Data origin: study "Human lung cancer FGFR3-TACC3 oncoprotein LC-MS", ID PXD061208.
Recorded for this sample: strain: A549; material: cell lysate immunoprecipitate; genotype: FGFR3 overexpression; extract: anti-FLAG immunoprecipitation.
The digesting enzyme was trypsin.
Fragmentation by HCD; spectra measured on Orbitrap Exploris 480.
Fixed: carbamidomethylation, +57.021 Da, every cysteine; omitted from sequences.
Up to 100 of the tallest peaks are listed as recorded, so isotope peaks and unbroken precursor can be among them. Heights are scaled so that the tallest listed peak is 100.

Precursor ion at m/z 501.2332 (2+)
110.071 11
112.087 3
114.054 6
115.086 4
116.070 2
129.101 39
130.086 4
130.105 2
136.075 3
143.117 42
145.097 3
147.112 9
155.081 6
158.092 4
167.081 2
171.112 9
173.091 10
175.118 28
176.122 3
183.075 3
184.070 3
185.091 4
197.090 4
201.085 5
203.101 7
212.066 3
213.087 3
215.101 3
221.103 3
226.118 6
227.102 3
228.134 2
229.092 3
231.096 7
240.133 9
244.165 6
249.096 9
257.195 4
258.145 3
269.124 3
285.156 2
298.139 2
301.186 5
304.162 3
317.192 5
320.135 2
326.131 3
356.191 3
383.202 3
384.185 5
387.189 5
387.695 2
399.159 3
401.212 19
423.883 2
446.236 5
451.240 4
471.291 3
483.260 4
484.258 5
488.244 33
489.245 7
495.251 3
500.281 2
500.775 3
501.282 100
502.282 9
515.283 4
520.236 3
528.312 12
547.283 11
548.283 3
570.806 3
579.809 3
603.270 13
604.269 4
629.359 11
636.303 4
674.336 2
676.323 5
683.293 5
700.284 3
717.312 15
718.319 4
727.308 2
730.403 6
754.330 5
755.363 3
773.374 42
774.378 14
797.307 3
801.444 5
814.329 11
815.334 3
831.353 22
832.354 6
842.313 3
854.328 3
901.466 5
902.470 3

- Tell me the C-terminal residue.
  It is arginine (R).

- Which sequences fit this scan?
  - GLNNDSPER 99%

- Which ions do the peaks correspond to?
  R-NH3 immonium = 112.087 | a2 = 143.117 | y1-NH3 = 158.092 | b2 = 171.112 | y1 = 175.118 | y1 M+1 = 176.122 | b3 = 285.156 | y2 = 304.162 | y3-H2O = 383.202 | y3-NH3 = 384.185 | y3 = 401.212 | y4 = 488.244 | y4 M+1 = 489.245 | y5 = 603.270 | y5 M+1 = 604.269 | y6-NH3 = 700.284 | y6 = 717.312 | y6 M+1 = 718.319 | y7-NH3 = 814.329 | y7-NH3 M+1 = 815.334 | y7 = 831.353 | y7 M+1 = 832.354
Further peaks fit a co-eluting peptide: EAATTGPQVK, 2+, precursor 501.26. Ions: y1 = 147.112 | b2 = 201.085 | y4 = 471.291 | y5 = 528.312 | y6 = 629.359 | y7 = 730.403 | y8 = 801.444